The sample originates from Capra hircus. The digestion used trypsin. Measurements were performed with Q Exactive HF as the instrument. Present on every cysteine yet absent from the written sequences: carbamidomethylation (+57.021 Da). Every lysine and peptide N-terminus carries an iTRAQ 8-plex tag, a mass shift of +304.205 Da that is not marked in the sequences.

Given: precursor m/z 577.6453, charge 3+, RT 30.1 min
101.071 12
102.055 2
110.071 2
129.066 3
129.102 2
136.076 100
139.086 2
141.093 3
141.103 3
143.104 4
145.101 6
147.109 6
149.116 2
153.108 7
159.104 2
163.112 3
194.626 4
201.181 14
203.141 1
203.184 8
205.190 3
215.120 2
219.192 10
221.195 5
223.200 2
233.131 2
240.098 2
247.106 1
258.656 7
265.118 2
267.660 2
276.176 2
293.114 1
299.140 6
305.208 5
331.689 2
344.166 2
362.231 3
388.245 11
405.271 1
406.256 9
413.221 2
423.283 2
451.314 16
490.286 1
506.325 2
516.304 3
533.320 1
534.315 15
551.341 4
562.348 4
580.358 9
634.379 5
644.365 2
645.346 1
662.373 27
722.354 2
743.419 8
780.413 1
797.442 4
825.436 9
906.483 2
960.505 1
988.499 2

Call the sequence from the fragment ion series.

The precursor ion at m/z 577.6453 carries charge 3+, so its neutral mass is 1729.914 Da.

Starting from water plus a proton (19.018), the y series reads from the C-terminus:
y1 451.314: +432.296 = K(+304.21)
y2 580.358: +129.044 = E
y3 743.419: +163.061 = Y
y4 906.483: +163.064 = Y
From the last y ion up to MH+: 824.44 = a gap (residues unknown)

From a start of one proton (1.007), the b ions read from the N-terminal end:
b1 406.256: +405.249 = T with the terminal +304.21
b2 534.315: +128.059 = Q
b3 662.373: +128.058 = Q
b4 825.436: +163.063 = Y
b5 988.499: +163.063 = Y
The whole peptide (MH+ - H2O) lies 724.41 above the last b ion, matching a gap (residues unknown)

The peptide matched here is TQQYYYEK; its mass is calculated as 1729.914 Da.

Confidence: almost certain, 99%
Fragment matches: imm Q (101.071) | imm E (102.055) | imm Y (136.076) | cleaved tag (305.208) | b1 (406.256) | y1 (451.314) | a2 (506.325) | b2-H2O (516.304) | b2 (534.315) | y2-H2O (562.348) | y2 (580.358) | a3 (634.379) | b3-H2O (644.365) | b3-NH3 (645.346) | b3 (662.373) | y3 (743.419) | a4 (797.442) | b4 (825.436) | y4 (906.483) | a5 (960.505) | b5 (988.499)